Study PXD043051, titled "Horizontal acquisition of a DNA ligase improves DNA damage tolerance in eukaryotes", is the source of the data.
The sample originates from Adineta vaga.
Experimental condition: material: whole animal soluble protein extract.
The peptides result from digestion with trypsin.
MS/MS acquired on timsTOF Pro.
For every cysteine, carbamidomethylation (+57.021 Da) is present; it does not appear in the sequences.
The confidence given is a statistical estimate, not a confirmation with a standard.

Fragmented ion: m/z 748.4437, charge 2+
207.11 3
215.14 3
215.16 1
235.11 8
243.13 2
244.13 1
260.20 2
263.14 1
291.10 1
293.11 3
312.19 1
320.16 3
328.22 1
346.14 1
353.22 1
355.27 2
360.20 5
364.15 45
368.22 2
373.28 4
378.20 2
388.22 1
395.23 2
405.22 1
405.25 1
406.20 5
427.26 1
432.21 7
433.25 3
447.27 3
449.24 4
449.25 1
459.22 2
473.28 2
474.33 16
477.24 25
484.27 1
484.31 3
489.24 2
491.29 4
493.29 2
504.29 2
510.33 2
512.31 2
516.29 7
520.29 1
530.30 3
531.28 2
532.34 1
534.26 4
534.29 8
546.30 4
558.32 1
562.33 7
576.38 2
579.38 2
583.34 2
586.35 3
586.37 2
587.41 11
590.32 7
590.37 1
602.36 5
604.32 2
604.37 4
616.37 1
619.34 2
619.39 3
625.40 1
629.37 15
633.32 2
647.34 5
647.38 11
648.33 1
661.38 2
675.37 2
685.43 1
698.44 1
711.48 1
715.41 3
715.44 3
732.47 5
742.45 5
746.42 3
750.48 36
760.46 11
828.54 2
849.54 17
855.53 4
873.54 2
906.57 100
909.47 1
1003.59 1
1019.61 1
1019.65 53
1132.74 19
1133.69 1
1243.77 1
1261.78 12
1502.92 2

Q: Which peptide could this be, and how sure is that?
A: AYELLGVYLTLLK - very high, 99%

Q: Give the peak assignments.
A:
207.11	a2
235.11	b2
243.13	internal EL
260.20	y2
263.14	internal VY
293.11	internal YE
320.16	internal GVY
328.22	internal LTL
346.14	b3-H2O
355.27	y3-H2O
364.15	b3
373.28	y3
378.20	internal YLT
406.20	internal YEL
433.25	internal LGVY
449.24	a4
459.22	b4-H2O
474.33	y4
477.24	b4
491.29	internal YLTL
510.33	y9++
562.33	a5
587.41	y5
590.32	b5
647.34	b6
732.47	y6-H2O
746.42	b7
750.48	y6
849.54	y7
906.57	y8
909.47	b8
1019.65	y9
1132.74	y10
1243.77	y11-H2O
1261.78	y11

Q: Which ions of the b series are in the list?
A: b2, b3, b4, b5, b6, b7 and b8.

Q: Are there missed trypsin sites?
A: Missed sites: 0.

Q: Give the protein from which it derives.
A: Barrier-to-autointegration factor (EDS130_LOCUS2299, A0A813PC53, Adineta ricciae), residues 44 to 56.

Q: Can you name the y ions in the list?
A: y2, y3, y4, y5, y6, y7, y8, y9, y10 and y11.